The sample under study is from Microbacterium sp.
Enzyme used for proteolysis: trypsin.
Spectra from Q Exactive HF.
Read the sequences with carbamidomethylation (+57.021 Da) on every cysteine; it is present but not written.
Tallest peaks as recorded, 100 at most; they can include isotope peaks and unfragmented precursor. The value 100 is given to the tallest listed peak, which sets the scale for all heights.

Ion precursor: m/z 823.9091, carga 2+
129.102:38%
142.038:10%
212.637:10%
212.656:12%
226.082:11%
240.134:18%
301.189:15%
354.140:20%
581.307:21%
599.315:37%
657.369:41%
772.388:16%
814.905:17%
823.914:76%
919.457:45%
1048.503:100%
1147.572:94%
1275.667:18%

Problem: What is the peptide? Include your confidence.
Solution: ENQKVEFDAERGPK (confidence 0.99)

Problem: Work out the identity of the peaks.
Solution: 1048.503 y9, 1147.572 y10, 823.914 prec^2+, 919.457 y8, 657.369 y6, 129.102 y1-18, 599.315 b5, 581.307 b5-18, 354.140 b3-18, 1275.667 y11, 814.905 prec-18^2+, 772.388 y7, 301.189 y3, 226.082 b2-18

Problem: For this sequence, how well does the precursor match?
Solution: By calculation the m/z is 823.9103, which means an error of -1.4 ppm.

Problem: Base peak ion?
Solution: You are looking at y9 at m/z 1048.503, which corresponds to the last 9 residues (EFDAERGPK), charge 1+.

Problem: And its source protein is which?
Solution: Cold-shock protein (NMQ05_01590, A0ACD4B760, Microbacterium maritypicum), residues 44 to 57.

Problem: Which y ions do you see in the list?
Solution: y3, y6, y7, y8, y9, y10 and y11.